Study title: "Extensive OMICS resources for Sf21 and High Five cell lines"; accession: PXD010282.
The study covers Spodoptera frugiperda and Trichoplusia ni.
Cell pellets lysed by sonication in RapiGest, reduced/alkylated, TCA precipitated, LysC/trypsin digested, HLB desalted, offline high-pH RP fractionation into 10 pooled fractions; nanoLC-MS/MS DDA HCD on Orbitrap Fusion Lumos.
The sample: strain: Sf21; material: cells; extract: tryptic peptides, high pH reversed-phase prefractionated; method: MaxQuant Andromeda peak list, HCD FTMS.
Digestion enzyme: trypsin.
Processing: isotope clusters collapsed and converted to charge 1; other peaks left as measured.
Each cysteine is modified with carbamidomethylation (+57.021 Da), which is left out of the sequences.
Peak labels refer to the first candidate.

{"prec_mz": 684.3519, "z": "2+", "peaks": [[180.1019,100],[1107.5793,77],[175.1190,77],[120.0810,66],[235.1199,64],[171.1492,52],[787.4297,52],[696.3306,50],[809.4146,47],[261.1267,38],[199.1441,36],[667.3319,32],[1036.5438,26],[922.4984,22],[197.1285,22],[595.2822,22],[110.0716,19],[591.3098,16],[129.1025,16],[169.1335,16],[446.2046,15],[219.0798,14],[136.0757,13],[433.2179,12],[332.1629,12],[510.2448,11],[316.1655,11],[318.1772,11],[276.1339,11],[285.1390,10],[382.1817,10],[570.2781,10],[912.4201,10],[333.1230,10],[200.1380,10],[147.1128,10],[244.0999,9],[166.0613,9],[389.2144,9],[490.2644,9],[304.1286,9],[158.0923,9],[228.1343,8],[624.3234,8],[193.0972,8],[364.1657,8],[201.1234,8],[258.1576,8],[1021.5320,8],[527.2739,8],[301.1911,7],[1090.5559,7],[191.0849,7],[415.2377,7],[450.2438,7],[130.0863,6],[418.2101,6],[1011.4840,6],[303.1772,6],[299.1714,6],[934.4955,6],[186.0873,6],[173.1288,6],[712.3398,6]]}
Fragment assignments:
y(1) +R: 175.1190
y(5): 595.2822
y(6) +T: 696.3306
y(7) +L: 809.4146
y(8) +L: 922.4984
y(9) +N: 1036.5438
y(10) +A: 1107.5793
b(2) +IM(ox): 261.1267
b(3) +A: 332.1629
b(4) +N: 446.2046
y(1)-NH3: 158.0923
y(10)-NH3: 1090.5559
b(2)-CH4SO: 197.1285
a(4): 418.2101
int(ANL): 299.1714
int(M(ox)AN): 333.1230
imm F: 120.0810
Peptide matches:
  IM(ox)ANLLTGTFDR - 99%
Calculated mass: 1366.6915 Da
Precursor error: -1.6 ppm
Stretches of unproven order: I1-M2, G8-D11